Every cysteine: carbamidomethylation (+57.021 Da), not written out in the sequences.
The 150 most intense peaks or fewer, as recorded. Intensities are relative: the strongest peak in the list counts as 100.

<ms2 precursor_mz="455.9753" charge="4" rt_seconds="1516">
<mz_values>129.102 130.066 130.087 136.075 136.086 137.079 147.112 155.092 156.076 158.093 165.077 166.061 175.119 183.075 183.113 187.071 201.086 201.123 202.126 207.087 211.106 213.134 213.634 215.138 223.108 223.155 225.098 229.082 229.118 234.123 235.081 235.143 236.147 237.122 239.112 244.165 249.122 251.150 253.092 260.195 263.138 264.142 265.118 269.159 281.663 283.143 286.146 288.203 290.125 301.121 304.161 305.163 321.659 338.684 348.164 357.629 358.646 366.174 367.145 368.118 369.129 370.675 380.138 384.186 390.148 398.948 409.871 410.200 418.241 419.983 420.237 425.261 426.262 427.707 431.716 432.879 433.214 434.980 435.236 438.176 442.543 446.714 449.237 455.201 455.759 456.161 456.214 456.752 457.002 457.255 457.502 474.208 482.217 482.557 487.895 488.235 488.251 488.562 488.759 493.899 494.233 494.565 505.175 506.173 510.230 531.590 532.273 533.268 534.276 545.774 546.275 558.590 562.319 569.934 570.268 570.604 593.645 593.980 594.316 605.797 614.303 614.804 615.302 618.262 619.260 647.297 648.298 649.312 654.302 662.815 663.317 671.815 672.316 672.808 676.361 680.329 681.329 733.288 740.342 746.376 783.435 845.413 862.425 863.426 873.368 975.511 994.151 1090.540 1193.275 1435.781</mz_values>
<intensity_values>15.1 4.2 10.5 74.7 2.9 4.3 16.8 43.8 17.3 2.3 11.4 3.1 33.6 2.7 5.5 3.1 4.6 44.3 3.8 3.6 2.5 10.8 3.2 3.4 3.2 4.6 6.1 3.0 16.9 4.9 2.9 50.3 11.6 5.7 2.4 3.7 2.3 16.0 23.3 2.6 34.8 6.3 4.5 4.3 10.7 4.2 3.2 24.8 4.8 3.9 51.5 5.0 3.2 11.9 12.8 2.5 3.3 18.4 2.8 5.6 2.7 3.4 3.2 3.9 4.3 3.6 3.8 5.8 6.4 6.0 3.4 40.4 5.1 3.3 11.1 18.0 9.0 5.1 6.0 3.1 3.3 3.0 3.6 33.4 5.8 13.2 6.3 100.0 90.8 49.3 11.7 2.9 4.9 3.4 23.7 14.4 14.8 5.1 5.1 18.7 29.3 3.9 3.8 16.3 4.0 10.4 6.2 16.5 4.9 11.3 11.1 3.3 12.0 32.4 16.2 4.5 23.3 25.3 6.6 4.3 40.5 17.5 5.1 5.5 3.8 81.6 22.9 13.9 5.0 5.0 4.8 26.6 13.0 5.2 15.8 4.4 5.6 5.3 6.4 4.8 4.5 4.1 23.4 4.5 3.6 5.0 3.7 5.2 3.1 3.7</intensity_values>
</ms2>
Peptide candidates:
1. IDLHN[Deamidated]HDLGENHHLR	very high, 99%
Monoisotopic mass: 1819.8714 Da
Error: +0.4 ppm
Matched intensity: 32%
Backbone bonds with an ion: 13 of 14
Taxon: Homo sapiens
Observed mass: 1819.872 Da
Fragment matches:
y1	175.119
y2	288.203
y3	425.261
y3++	213.134
y4	562.319
y4++	281.663
y5	676.361
y5++	338.684
y7	862.425
y7++	431.716
y8	975.511
y8++	488.251
y9	1090.540
y9++	545.774
y10++	614.303
y10+++	409.871
y11++	671.815
y12++	740.342
y12+++	493.899
y12++++	370.675
y13+++	531.590
y13++++	398.948
y14+++	569.934
b2	229.118
b6++	366.174
y1-NH3	158.093
y11-H2O++	662.815
b2-H2O	211.106
a2	201.123
int. N[Deamidated]HD	368.118
int. HN[Deamidated]H	390.148
int. HN[Deamidated]HD	505.175
a2 iso1	202.126
y3++ iso1	213.634
y3 iso1	426.262
y12+++ iso1	494.233
y12+++ iso2	494.565
y9++ iso1	546.275
y14+++ iso1	570.268
y14+++ iso2	570.604
y10++ iso1	614.804
y10++ iso2	615.302
y11-H2O++ iso1	663.317
y11++ iso1	672.316
y7 iso1	863.426

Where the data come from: organism=Homo sapiens. The sample: strain: K562; treatment: none (nuclear proteome); extract: nuclear extract, FASP digest; method: label-free, SAX fractionation; fraction: SAX pH 5. For these spectra the fragmentation method was HCD.